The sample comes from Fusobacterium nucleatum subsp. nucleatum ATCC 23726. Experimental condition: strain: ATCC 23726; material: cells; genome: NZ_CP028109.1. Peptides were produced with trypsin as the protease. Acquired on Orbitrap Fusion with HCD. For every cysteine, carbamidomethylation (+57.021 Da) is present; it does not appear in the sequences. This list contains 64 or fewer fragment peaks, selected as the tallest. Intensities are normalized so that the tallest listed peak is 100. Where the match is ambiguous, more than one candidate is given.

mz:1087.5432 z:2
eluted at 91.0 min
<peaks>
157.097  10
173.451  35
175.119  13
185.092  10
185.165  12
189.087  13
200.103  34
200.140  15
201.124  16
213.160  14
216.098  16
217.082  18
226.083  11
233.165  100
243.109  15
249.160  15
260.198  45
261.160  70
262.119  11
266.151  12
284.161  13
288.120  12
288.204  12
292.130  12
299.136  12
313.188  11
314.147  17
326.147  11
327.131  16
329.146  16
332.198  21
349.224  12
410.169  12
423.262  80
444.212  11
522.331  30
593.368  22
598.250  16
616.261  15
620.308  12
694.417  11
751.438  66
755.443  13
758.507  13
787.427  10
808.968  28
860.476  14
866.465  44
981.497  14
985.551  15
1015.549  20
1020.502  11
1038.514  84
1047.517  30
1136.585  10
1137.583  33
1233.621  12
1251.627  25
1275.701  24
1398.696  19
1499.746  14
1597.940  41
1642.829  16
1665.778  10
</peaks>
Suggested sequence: FIAQNTTFNVGDN(deam)GTAVYLK
Match confidence: 99%
Modifications: deamidation on N13 | Elemental formula: C98H148N24O32 | Mass error: +1.2 ppm | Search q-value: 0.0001 | Protein's organism: Fusobacterium nucleatum
Marked peaks:
<peaks>
157.097  10 <VG internal>
173.451  35 <unknown>
175.119  13 <unknown>
185.092  10 <unknown>
185.165  12 <unknown>
189.087  13 <unknown>
200.103  34 <AQ internal>
200.140  15 <unknown>
201.124  16 <unknown>
213.160  14 <unknown>
216.098  16 <NT internal>
217.082  18 <unknown>
226.083  11 <unknown>
233.165  100 <a2>
243.109  15 <QN internal>
249.160  15 <unknown>
260.198  45 <y2>
261.160  70 <b2>
262.119  11 <FN internal>
266.151  12 <unknown>
284.161  13 <unknown>
288.120  12 <unknown>
288.204  12 <unknown>
292.130  12 <unknown>
299.136  12 <unknown>
313.188  11 <IAQ internal>
314.147  17 <AQN internal>
326.147  11 <unknown>
327.131  16 <unknown>
329.146  16 <unknown>
332.198  21 <b3>
349.224  12 <unknown>
410.169  12 <unknown>
423.262  80 <y3>
444.212  11 <unknown>
522.331  30 <y4>
593.368  22 <y5>
598.250  16 <unknown>
616.261  15 <unknown>
620.308  12 <unknown>
694.417  11 <y6>
751.438  66 <y7>
755.443  13 <unknown>
758.507  13 <unknown>
787.427  10 <unknown>
808.968  28 <unknown>
860.476  14 <unknown>
866.465  44 <y8>
981.497  14 <y9>
985.551  15 <unknown>
1015.549  20 <unknown>
1020.502  11 <y10-H2O>
1038.514  84 <y10>
1047.517  30 <unknown>
1136.585  10 <b10>
1137.583  33 <y11>
1233.621  12 <y12-H2O>
1251.627  25 <y12>
1275.701  24 <unknown>
1398.696  19 <y13>
1499.746  14 <y14>
1597.940  41 <unknown>
1642.829  16 <unknown>
1665.778  10 <unknown>
</peaks>